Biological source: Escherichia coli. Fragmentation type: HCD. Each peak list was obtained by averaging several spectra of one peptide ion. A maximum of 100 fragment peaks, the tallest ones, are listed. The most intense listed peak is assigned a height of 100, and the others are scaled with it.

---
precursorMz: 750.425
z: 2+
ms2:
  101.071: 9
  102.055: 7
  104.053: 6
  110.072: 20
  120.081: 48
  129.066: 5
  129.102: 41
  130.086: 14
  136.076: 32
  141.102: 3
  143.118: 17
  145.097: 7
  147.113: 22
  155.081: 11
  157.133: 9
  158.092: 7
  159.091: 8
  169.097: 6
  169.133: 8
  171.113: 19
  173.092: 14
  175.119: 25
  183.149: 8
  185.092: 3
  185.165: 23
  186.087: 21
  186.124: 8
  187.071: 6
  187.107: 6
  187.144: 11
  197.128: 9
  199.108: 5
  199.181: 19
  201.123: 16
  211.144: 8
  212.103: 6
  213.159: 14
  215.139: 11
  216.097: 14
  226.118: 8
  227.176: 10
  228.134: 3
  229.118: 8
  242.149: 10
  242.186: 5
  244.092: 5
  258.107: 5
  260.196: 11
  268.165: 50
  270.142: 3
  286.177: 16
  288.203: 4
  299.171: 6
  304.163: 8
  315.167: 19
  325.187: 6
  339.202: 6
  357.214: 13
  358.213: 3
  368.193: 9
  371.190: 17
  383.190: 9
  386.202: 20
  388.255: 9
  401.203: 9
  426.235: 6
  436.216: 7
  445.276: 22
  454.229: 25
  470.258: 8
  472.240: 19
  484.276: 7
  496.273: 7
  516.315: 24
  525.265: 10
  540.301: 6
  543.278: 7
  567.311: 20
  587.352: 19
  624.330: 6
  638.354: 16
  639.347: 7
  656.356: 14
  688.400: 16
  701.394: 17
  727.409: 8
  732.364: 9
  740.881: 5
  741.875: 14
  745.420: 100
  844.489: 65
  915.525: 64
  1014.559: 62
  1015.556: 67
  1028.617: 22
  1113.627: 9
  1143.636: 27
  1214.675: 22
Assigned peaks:
147.113,y_1 +K
260.196,y_2 +I
388.255,y_3 +Q
445.276,y_4 +G
516.315,y_5 +A
587.352,y_6 +A
688.400,y_7 +T
745.420,y_8 +G
844.489,y_9 +V
915.525,y_10 +A
1028.617,y_11 +L
1143.636,y_12 +D
1214.675,y_13 +A
173.092,b_2 +AT
286.177,b_3 +I
357.214,b_4 +A
472.240,b_5 +D
656.356,b_7 +LA
129.102,y_1-H2O
130.086,y_1-NH3
242.186,y_2-H2O
727.409,y_8-H2O
155.081,b_2-H2O
268.165,b_3-H2O
339.202,b_4-H2O
454.229,b_5-H2O
567.311,b_6-H2O
638.354,b_7-H2O
145.097,a_2
129.066,internal AG
143.118,internal AV-CO
158.092,internal GQ-CO
171.113,internal AV
186.087,internal GQ
187.071,internal AD
187.144,internal TI-CO
197.128,internal TI-H2O
201.123,internal DL-CO
215.139,internal TI
228.134,internal AVG
229.118,internal DL
242.149,internal QI
299.171,internal GQI
371.190,internal ADLA
401.203,internal TIAD
101.071,Q immonium
358.213,b_4 iso1
639.347,b_7-H2O iso1
Ranked matches:
1. ATIADLAVGTAAGQIK | almost certain
PTMs: none
Explained intensity: 58%
Backbone bonds with an ion: 14 of 15
Taxon: Escherichia coli